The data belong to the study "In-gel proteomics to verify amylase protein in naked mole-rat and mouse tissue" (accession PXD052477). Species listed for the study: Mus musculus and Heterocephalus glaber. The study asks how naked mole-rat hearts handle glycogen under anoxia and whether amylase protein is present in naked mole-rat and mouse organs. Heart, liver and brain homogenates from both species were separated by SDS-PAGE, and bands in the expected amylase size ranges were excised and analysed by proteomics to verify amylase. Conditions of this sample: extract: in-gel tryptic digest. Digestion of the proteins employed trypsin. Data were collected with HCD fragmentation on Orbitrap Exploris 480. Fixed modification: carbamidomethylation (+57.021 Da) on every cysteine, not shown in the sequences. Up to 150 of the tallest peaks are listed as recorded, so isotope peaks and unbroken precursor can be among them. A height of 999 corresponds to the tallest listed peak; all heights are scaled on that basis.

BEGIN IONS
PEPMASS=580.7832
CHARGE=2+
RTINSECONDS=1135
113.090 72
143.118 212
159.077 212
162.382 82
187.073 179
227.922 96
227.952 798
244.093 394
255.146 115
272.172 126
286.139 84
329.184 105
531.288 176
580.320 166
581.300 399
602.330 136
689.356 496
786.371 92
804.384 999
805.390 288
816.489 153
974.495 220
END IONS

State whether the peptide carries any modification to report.
Modifications to report: none.

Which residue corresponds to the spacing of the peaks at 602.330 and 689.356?
The match is serine (S): gap 87.026, residue mass 87.032.

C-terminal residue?
Arginine, written R.

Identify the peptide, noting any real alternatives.
DAGIDSASTAPR
Conf.: 0.99

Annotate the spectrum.
a2 at 159.077, b2 at 187.073, b3 at 244.093, y2-17 at 255.146, y2 at 272.172, internal-GID at 286.139, y5 at 531.288, y6 at 602.330, y7 at 689.356, y8-18 at 786.371, y8 at 804.384, y8+i at 805.390, y10 at 974.495

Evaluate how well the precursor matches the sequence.
Since the calculated m/z is 580.7807, the error works out to +4.2 ppm.